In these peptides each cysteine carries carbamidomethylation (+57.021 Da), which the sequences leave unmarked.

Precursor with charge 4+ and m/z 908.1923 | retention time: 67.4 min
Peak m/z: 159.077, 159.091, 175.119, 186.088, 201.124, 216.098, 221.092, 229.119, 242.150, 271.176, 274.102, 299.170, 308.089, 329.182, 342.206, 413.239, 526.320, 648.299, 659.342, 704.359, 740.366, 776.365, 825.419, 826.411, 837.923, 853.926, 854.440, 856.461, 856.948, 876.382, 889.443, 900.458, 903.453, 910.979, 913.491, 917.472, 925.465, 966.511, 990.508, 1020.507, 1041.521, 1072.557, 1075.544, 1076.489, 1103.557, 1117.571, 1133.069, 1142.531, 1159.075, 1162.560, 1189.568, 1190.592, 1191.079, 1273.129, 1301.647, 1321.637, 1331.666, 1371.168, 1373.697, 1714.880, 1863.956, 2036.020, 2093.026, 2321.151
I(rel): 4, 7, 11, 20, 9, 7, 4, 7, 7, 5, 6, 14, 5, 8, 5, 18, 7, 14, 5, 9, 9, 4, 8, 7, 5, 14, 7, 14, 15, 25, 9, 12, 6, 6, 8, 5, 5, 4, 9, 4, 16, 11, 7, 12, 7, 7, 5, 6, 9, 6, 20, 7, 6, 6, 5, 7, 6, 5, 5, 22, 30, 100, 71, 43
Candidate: SQISTESFLHLRYQGTDCALM[+15.9949]VSAHQHPATAR picked at isotope +1
Certainty: very weak, 30%
Other possibilities: TGMFPSNFIKELSGESDELGISQDEQLSKSSLR (very weak, 15%)
Observed mass: 3628.740 Da (M+1 peak)
Fragment ions (first sequence):
y1	175.119
y8	917.472
y10	1075.544
y12	1321.637
b2	216.098
b3	329.182

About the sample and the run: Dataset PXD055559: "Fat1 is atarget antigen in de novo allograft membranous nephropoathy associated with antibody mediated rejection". The sample derives from Homo sapiens. Conditions of this sample: material: kidney allograft glomeruli (laser-microdissected, FFPE). The protease here was trypsin. Which instrument? Q Exactive.